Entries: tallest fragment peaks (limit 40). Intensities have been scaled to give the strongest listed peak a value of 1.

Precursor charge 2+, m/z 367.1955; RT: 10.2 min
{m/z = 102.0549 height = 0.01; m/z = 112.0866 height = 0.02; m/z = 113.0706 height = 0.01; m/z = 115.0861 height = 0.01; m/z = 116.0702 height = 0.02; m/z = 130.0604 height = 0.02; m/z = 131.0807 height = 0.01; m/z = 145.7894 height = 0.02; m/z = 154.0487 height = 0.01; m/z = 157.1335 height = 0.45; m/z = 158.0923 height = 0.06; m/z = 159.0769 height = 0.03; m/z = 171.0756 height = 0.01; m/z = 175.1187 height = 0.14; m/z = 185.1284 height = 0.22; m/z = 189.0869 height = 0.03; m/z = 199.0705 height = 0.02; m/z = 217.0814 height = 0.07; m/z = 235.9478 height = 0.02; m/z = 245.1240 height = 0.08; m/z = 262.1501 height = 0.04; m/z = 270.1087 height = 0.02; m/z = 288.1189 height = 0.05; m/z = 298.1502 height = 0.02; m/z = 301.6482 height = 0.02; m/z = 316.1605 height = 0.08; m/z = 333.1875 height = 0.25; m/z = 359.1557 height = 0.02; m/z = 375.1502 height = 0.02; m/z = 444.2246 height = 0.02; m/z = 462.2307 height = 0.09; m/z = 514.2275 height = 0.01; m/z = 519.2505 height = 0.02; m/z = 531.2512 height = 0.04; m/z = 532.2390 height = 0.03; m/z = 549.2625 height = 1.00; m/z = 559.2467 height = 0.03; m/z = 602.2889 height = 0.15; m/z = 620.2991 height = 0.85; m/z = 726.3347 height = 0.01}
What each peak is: {"175.12": "y(1) +R", "262.15": "y(2) +S", "333.19": "y(3) +A", "462.23": "y(4) +E", "549.26": "y(5) +S", "620.30": "y(6) +A", "185.13": "b(2) +IA", "158.09": "y(1)-NH3", "245.12": "y(2)-NH3", "316.16": "y(3)-NH3", "444.22": "y(4)-H2O", "531.25": "y(5)-H2O", "532.24": "y(5)-NH3", "602.29": "y(6)-H2O", "301.65": "y(6)-H2O 2+", "157.13": "a(2)", "131.08": "int. AS-CO", "159.08": "int. AS", "189.09": "int. SE-CO", "199.07": "int. SE-H2O", "217.08": "int. SE", "270.11": "int. ASE-H2O", "288.12": "int. ASE", "359.16": "int. ASEA", "375.15": "int. SEAS", "102.05": "immonium E", "112.09": "immonium R-NH3"}
Proposed sequence: IASEASR (almost certain)
Formula: C29H52N10O12
Mass error: -0.2 ppm
Backbone bonds with an ion: 6 of 6
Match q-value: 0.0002
Observed mass: 732.376 Da

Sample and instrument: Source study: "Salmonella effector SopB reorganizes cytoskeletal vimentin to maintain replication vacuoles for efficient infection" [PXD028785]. The sample was obtained from Homo sapiens. The sample: material: cell lysate; extract: anti-vimentin immunoprecipitation. Protease used: trypsin. The spectra come from Q Exactive HF, and fragmentation was by HCD.